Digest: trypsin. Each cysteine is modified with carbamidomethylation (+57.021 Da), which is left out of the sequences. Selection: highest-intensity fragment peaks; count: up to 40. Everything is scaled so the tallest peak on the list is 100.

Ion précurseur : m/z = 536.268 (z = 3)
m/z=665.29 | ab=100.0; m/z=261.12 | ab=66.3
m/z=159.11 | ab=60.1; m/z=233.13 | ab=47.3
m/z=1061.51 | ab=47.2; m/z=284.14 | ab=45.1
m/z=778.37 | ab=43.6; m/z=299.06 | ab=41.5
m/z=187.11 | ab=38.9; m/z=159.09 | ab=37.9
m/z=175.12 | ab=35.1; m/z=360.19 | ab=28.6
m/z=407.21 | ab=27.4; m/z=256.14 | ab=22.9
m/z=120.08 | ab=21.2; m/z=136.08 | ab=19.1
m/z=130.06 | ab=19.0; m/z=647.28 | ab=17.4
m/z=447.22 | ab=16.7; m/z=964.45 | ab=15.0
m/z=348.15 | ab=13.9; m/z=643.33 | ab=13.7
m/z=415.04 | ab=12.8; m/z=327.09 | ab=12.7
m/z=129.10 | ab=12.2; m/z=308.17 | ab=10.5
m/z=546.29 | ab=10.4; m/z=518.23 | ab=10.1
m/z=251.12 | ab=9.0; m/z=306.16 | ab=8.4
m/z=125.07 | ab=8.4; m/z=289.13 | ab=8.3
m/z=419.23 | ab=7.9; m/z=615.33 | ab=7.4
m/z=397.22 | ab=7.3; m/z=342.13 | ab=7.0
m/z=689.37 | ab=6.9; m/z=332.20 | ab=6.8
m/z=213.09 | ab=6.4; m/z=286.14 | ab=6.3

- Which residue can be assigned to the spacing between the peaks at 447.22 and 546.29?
  The interval measures 99.07 and matches valine (V), residue mass 99.07.

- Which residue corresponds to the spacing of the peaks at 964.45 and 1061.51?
  Delta = 97.06; match: proline (P) (residue mass 97.05).

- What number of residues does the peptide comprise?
  The peptide is 13 residues long.

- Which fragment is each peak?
  665.29 y5+; 261.12 internal PY; 159.11 a2+; 233.13 internal PY-CO; 1061.51 y8+; 284.14 internal PW; 778.37 y6+; 187.11 b2+; 159.09 immonium W; 175.12 y1+; 360.19 internal PYV; 407.21 y3+; 256.14 internal PW-CO; 136.08 immonium Y; 647.28 y5-H2O+; 447.22 b4+; 964.45 y7+; 348.15 internal SPY; 643.33 internal PYVPW; 546.29 b5+; 518.23 y4-H2O+; 306.16 y2+; 289.13 y2-NH3+; 419.23 a4+; 397.22 internal PWI

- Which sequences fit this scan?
  VSPYVPWIEETMR - 0.99

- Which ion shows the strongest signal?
  Assignment for m/z 665.29: y5+, i.e. the last 5 residues (EETMR), charge 1+.

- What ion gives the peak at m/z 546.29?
  m/z 546.29 is assigned as b5+, that is, the first 5 residues (VSPYV), charge 1+.